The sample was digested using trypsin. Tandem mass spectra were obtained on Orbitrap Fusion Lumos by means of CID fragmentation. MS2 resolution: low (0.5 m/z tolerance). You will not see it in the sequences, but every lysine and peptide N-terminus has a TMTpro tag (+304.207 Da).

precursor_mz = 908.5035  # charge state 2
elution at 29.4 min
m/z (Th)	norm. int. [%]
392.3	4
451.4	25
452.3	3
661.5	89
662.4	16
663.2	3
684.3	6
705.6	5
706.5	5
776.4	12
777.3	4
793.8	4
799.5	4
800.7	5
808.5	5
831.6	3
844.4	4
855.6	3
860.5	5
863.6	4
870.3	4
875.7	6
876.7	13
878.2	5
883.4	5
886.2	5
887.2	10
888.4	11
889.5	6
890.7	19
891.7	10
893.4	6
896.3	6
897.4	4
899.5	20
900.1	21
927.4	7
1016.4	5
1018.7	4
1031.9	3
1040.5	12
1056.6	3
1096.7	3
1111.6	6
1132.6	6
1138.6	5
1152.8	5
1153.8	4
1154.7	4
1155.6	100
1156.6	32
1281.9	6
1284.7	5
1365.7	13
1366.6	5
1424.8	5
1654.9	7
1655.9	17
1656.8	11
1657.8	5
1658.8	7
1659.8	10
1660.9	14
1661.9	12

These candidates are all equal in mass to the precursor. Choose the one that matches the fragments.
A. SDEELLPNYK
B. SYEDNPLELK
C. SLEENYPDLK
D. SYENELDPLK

Pick D, SYENELDPLK. Match counts for b and y ions: 5 for A, 8 for B, 6 for C and 13 for D.

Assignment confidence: high
Ion assignments: b1 392.3, y1 451.4, y1 iso1 452.3, y3 661.5, y3 iso1 662.4, b3 684.3, y4 776.4, y4 iso1 777.3, b5 927.4, y6 1018.7, b6 1040.5, b7-NH3 1138.6, b7 1155.6, b7 iso1 1156.6, b9 1365.7, b9 iso1 1366.6, y9 1424.8